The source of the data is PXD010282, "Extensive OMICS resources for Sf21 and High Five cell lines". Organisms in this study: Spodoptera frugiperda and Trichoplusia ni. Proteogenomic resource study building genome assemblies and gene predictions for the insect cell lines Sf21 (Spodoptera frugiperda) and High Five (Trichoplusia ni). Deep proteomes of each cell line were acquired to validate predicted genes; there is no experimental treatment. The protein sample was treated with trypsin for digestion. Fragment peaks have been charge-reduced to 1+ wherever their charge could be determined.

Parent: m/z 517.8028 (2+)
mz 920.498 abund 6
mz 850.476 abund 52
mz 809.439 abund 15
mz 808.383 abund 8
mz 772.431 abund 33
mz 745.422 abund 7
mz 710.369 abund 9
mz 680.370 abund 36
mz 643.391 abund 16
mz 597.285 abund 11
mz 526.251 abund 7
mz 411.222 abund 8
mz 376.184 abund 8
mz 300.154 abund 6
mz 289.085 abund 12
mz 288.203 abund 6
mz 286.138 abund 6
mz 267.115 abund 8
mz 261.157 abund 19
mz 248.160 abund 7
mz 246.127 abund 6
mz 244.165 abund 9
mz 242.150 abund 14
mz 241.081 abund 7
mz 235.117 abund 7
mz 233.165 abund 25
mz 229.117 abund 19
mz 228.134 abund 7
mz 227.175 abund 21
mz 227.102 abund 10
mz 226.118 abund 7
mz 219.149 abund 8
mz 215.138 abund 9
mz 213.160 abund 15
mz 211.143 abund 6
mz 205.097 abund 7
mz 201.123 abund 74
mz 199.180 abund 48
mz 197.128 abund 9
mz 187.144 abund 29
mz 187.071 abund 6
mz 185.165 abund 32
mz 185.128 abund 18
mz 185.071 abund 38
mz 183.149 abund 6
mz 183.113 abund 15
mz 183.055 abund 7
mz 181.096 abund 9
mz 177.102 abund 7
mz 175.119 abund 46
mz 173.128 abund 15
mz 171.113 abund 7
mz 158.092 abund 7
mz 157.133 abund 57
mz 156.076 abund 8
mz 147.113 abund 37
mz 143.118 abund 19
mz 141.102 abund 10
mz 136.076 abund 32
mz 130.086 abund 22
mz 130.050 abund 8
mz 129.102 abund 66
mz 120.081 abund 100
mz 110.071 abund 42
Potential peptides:
- AIGIGSYVVR - fairly confident, 90%
Modifications: none
Elemental formula: C47H79N13O13
Cleavages seen: 4 of 9
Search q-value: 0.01
Measured neutral mass: 1033.591 Da
Residues the ladder does not order: A1-I2, G5-V9
Interpreted peaks: y1+ (175.119); y6+ (680.370); y8+ (850.476); b2+ (185.128); b3+ (242.150); y1-NH3+ (158.092); a2+ (157.133); int(GIG) (228.134); Y immonium (136.076)